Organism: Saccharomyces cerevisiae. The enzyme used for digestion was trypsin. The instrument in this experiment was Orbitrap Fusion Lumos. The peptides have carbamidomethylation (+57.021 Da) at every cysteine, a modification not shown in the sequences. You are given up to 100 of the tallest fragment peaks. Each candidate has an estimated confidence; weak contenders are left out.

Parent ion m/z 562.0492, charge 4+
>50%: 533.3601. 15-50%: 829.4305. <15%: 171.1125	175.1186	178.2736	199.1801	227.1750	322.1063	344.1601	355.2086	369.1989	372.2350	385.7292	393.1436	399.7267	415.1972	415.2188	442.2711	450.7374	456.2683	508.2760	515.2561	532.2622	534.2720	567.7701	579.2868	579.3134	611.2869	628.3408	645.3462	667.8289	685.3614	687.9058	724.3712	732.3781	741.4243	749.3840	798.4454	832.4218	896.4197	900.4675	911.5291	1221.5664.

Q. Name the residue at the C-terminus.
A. R, that is, arginine.

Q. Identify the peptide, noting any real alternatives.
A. DRGIIDKIISSM(ox)APSIYGHR
Confidence: confident, 99%

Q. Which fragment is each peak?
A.
- y1, 175.12
- y3, 369.20
- y4, 532.26
- y5, 645.35
- y6, 732.38
- y7, 829.43
- y7²⁺, 415.22
- y8, 900.47
- y8²⁺, 450.74
- y10²⁺, 567.77
- y11, 1221.57
- y11²⁺, 611.29
- y12²⁺, 667.83
- y13²⁺, 724.37
- b7, 798.45
- b7²⁺, 399.73
- b8, 911.53
- b8²⁺, 456.27
- y11-CH4SO²⁺, 579.29
- internal SSM(ox), 322.11
- internal SSM(ox)A, 393.14